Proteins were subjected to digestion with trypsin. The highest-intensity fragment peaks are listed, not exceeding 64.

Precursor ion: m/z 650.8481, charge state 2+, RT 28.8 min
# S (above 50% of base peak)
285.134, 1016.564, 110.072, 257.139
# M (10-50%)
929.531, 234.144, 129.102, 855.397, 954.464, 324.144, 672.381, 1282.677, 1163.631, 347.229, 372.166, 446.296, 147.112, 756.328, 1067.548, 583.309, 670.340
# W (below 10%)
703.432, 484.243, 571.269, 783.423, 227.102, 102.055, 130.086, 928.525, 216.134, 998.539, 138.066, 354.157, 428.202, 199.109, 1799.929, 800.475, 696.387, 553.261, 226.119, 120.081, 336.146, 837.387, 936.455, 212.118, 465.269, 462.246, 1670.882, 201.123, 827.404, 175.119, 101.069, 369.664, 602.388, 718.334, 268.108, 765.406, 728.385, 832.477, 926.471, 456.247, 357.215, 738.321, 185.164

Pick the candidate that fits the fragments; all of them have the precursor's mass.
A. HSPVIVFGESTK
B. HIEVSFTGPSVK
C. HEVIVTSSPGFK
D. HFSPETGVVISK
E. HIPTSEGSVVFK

D. b and y ions matched: 2 for A, 2 for B, 2 for C, 18 for D and 3 for E.

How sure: 0.99
Annotated peaks: y1 +K (147.112); y2 +S (234.144); y3 +I (347.229); y4 +V (446.296); y6 +GV (602.388); y7 +T (703.432); y8 +E (832.477); y9 +P (929.531); y9++ (465.269); y10 +S (1016.564); y11 +F (1163.631); b2 +HF (285.134); b3 +S (372.166); b7 (756.328); b8 +V (855.397); b8++ (428.202); b9 +V (954.464); b10 +I (1067.548); y1-H2O (129.102); y1-NH3 (130.086); y2-H2O (216.134); b3-H2O (354.157); b7-H2O (738.321); b7-H2O++ (369.664); b8-H2O (837.387); b9-H2O (936.455); a2 (257.139); a8 (827.404); a9 (926.471); PE-CO internal (199.109); IS internal (201.123); PE internal (227.102); TGVV internal (357.215); PETGV internal (484.243); PETGVV internal (583.309); immonium E (102.055); immonium H (110.072); immonium F (120.081)